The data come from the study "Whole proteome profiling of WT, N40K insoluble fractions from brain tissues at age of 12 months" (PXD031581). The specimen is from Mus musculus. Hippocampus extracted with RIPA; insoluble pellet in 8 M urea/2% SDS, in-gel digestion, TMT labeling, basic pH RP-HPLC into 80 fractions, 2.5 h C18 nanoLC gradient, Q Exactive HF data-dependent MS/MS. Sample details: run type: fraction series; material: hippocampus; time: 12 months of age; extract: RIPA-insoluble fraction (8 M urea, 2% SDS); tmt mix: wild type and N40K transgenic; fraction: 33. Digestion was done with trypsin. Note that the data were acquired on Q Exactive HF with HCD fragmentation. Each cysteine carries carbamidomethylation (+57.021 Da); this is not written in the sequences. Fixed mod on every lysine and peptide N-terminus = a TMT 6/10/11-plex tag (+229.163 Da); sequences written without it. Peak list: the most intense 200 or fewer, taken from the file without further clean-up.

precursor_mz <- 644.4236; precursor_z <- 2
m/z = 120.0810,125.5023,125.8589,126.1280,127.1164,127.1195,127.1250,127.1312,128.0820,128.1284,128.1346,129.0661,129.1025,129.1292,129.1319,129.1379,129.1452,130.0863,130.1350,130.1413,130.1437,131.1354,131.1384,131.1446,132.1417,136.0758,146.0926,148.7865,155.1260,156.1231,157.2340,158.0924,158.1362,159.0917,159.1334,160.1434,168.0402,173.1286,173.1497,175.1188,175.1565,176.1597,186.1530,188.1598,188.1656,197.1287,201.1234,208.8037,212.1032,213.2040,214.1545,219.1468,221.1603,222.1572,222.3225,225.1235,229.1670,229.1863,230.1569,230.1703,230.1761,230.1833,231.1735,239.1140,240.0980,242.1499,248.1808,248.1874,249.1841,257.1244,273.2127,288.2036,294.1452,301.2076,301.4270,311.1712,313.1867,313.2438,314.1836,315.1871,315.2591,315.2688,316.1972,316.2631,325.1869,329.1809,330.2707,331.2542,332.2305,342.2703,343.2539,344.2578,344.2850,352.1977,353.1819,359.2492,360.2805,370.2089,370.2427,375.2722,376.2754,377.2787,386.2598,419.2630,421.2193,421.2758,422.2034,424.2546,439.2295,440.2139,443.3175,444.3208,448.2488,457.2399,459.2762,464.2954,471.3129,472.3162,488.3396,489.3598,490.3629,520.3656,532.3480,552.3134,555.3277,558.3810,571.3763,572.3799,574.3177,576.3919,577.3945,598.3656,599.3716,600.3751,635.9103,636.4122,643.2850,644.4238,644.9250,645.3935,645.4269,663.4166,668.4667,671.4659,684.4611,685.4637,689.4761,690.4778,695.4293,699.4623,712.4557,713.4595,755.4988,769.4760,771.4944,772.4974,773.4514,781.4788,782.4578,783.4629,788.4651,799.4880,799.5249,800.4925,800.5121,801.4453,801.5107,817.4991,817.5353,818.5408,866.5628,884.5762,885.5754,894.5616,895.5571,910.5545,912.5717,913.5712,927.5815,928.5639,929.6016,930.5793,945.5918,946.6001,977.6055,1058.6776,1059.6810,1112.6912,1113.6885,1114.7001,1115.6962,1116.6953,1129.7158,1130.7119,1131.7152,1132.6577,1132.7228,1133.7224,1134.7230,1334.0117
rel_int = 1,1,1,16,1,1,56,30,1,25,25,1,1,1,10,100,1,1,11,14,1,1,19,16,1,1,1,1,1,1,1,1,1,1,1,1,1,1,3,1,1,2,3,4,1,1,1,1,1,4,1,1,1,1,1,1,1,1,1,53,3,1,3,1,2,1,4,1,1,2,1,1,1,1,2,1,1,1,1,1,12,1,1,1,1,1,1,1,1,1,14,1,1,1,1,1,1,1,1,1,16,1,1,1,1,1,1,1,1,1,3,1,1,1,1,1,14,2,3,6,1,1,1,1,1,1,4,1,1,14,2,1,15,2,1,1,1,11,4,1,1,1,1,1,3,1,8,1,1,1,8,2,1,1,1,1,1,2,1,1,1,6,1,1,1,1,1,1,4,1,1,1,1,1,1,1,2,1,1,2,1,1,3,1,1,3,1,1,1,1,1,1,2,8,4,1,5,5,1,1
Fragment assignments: tag reporter at 126.13 | tag reporter at 127.12 | tag reporter at 127.13 | tag reporter at 127.13 | tag reporter at 128.13 | tag reporter at 128.13 | tag reporter at 129.13 | tag reporter at 129.13 | tag reporter at 129.14 | tag reporter at 129.15 | tag reporter at 130.14 | tag reporter at 130.14 | tag reporter at 130.14 | tag reporter at 131.14 | tag reporter at 131.14 | tag reporter at 131.14 | tag reporter M+1 at 132.14 | internal LS-CO at 173.13 | internal LS at 201.12 | internal QL-CO at 214.15 | tag ion at 230.17 | tag ion M+1 at 231.17 | internal QL at 242.15 | internal QQ at 257.12 | internal QLS-H2O at 311.17 | a1 at 315.26 | a1 M+1 at 316.26 | internal QLS at 329.18 | b1 at 343.25 | b1 M+1 at 344.26 | y1-NH3 at 359.25 | internal QQL at 370.21 | y1 at 376.28 | y1 M+1 at 377.28 | a2 at 443.32 | a2 M+1 at 444.32 | internal QQLS at 457.24 | y6-H2O++ at 464.30 | b2 at 471.31 | b2 M+1 at 472.32 | y2 at 489.36 | y2 M+1 at 490.36 | y3-H2O at 558.38 | a3 at 571.38 | a3 M+1 at 572.38 | y3 at 576.39 | y3 M+1 at 577.39 | b3 at 599.37 | b3 M+1 at 600.38 | prec-NH3++ at 635.91 | prec-NH3++ M+1 at 636.41 | prec++ at 644.42 | prec++ M+1 at 644.93 | prec++ M+2 at 645.43 | y4-H2O at 671.47 | a4 at 684.46 | a4 M+1 at 685.46 | y4 at 689.48 | y4 M+1 at 690.48 | b4-NH3 at 695.43 | b4 at 712.46 | b4 M+1 at 713.46 | a5 at 771.49 | a5 M+1 at 772.50 | b5-H2O at 781.48 | b5-NH3 at 782.46 | b5-NH3 M+1 at 783.46 | b5 at 799.49 | y5-H2O at 799.52 | b5 M+1 at 800.49 | y5-NH3 at 800.51 | y5-NH3 M+1 at 801.51 | y5 at 817.54 | y5 M+1 at 818.54 | a6 at 884.58 | a6 M+1 at 885.58 | b6-H2O at 894.56 | b6-H2O M+1 at 895.56 | b6 at 912.57 | b6 M+1 at 913.57 | y6-H2O at 927.58 | y6-NH3 at 928.56 | y6 at 945.59 | y6 M+1 at 946.60
Best hit: LQQLSLK [0.99]
Mass error: -0.1 ppm; Share of listed intensity explained: 85%; Cleavages seen: 6 of 6; Protein: EMILIN-1 (Emilin1, Q99K41); Protein positions: 805-811; Precursor neutral mass: 1286.833 Da